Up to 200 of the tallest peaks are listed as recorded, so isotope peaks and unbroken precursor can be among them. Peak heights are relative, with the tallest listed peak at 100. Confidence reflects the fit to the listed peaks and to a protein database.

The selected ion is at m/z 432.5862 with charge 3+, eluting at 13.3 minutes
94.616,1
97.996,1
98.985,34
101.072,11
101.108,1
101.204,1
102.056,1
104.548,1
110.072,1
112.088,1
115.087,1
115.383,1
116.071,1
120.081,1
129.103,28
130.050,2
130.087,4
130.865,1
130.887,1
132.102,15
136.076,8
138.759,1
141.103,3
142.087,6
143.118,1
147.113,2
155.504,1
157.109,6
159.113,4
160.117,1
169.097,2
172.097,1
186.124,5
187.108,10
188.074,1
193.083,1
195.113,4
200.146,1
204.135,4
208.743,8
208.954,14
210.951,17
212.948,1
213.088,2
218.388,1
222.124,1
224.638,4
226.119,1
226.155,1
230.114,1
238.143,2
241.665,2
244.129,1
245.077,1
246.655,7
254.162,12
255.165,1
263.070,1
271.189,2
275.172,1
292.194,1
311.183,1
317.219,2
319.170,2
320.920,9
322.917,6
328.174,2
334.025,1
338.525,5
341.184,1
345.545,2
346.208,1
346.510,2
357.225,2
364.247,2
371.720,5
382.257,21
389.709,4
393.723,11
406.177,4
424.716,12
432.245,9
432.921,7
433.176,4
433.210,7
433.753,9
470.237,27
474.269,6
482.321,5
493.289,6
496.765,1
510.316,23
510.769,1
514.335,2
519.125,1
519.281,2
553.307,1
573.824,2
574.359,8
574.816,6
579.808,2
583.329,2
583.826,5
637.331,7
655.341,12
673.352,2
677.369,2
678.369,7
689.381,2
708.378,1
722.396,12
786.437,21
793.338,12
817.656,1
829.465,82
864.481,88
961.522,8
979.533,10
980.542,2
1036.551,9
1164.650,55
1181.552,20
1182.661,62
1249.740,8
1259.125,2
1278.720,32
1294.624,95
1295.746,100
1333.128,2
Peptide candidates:
1. RPKQPDKEGKL | very high
Modified residues: none | Molecular formula: C56H98N18O17 | Share of listed intensity explained: 32% | Backbone bonds with an ion: 8 of 10 | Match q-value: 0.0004 | Protein: PHD finger protein 20 (PHF20, Q9BVI0) | Species: Homo sapiens | Residues the ladder does not order: R1-P2, K7-E8
Assigned peaks: 132.102 [y1]; 317.219 [y3]; 159.113 [y3²⁺]; 574.359 [y5]; 689.381 [y6]; 786.437 [y7]; 393.723 [y7²⁺]; 254.162 [b2]; 382.257 [b3]; 510.316 [b4]; 722.396 [b6]; 979.533 [b8]; 1036.551 [b9]; 1164.650 [b10]; 364.247 [b3-H2O]; 493.289 [b4-NH3]; 246.655 [b4-H2O²⁺]; 961.522 [b8-H2O]; 573.824 [b10-H2O²⁺]; 482.321 [a4]; 1295.746 [prec]; 341.184 [internal-PDK]; 655.341 [internal-PDKEGK]; 101.072 [imm. Q]; 101.108 [imm. K]; 102.056 [imm. E]; 112.088 [imm. R-NH3]; 255.165 [b2+i]; 980.542 [b8+i]

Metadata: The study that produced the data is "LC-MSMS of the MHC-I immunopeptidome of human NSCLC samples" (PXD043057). Organism: Homo sapiens. Sample details: material: lung tumor tissue; clinical group: non-small cell lung carcinoma; extract: MHC class I immunoprecipitation (W6/32), eluted peptides. The peptides were not produced by a protease digestion step. MS used: orbitrap.